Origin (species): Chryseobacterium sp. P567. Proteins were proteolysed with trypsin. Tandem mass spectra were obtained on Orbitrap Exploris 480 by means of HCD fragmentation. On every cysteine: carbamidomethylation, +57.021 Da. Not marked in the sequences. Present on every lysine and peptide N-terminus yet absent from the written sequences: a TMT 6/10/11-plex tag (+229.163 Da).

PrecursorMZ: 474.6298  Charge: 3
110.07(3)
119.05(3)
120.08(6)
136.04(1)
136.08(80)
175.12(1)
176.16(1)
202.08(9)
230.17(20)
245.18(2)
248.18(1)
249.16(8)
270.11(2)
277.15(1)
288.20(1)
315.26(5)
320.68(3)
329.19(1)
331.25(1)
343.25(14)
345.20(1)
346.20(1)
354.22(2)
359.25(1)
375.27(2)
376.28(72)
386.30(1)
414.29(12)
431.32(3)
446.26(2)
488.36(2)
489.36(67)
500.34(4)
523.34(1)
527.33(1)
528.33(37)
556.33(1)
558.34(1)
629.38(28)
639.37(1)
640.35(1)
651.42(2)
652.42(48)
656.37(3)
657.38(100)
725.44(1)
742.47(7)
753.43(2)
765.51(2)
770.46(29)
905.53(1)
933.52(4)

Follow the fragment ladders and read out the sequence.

Given a precursor m/z of 474.6298 and a charge of 3+, the neutral mass equals 1420.868 Da.

y ions: C-terminus first, starting mass water plus a proton (19.018):
y1 376.28: +357.26 = K(+229.16)
y2 489.36: +113.08 = L/I
y3 652.42: +163.06 = Y
y4 765.51: +113.09 = L/I
Last y ion to whole peptide (MH+): 656.36 = residues not identified by this step

We read the b series from the N-terminus, starting from a proton (1.007):
b1 343.25: +342.24 = L/I with the terminal +229.16
b2 414.29: +71.04 = A
b3 528.33: +114.04 = N
b4 657.38: +129.05 = E
b5 770.46: +113.08 = L/I
b6 933.52: +163.06 = Y
Remainder from the last b ion to MH+ minus water: 470.34 = a gap, perhaps K(+229.16) + L/I

The matching sequence is IANELYLK, which has a calculated mass of 1420.870 Da. Caveat: nothing in these steps tells L from I.

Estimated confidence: 99%
Identified fragments: 376.28 is y1 | 489.36 is y2 | 245.18 is y2 2+ | 652.42 is y3 | 765.51 is y4 | 343.25 is b1 | 414.29 is b2 | 528.33 is b3 | 657.38 is b4 | 770.46 is b5 | 933.52 is b6 | 359.25 is y1-NH3 | 639.37 is b4-H2O | 640.35 is b4-NH3 | 753.43 is b5-NH3 | 315.26 is a1 | 386.30 is a2 | 500.34 is a3 | 629.38 is a4 | 742.47 is a5 | 905.53 is a6 | 249.16 is LY-CO internal | 277.15 is LY internal | 136.08 is immonium Y | 230.17 is intact tag